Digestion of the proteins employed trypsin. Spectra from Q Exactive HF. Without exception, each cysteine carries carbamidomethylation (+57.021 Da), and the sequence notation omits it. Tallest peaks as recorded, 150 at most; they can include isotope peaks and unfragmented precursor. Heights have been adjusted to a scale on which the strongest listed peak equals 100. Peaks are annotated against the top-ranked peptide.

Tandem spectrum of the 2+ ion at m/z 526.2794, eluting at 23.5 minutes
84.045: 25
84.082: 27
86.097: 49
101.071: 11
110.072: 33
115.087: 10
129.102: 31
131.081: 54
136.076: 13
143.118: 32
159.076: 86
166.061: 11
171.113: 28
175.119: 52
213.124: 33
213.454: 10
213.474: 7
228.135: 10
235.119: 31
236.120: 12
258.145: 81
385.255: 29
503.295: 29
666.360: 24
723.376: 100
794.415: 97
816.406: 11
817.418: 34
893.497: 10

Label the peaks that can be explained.
ion	m/z
y7	723.376
y8	794.415
b2	159.076
b3	258.145
a2	131.081
y1	175.119
int AV-CO	143.118
y5	503.295
int AV	171.113
y6	666.360
imm Y	136.076
int VAG	228.135

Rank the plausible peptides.
SAVAGYAASVR
Certainty: high
Other contenders: none